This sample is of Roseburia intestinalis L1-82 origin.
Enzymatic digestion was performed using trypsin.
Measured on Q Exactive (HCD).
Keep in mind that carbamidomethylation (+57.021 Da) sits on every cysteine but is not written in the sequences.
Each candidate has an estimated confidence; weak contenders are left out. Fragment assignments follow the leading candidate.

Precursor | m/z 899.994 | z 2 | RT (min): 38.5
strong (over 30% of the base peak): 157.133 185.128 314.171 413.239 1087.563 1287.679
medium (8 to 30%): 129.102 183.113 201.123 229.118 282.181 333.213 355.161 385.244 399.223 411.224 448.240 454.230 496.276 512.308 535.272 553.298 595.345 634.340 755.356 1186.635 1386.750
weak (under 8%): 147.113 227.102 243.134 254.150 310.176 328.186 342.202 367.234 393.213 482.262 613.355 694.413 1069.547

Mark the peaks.
147.11 y1, 333.21 y3, 448.24 y4, 535.27 y5, 634.34 y6, 1087.56 y10, 1186.64 y11, 1287.68 y12, 1386.75 y13, 185.13 b2, 314.17 b3, 413.24 b4, 512.31 b5, 613.36 b6, 129.10 y1-H2O, 1069.55 y10-H2O, 595.35 b6-H2O, 694.41 b7-H2O, 157.13 a2, 385.24 a4, 183.11 VT-H2O internal, 201.12 VT internal, 227.10 PE internal, 229.12 EV internal, 243.13 IE internal, 310.18 EVV-H2O internal, 328.19 EVV internal, 342.20 IEV internal, 355.16 PEQ internal, 454.23 VPEQ internal, 553.30 PEQVV internal

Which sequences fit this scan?
1. AIEVVTVPEQVVSN(+0.98)SVK 99%

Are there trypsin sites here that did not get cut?
No missed cleavages.

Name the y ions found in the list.
y1, y3, y4, y5, y6, y10, y11, y12 and y13.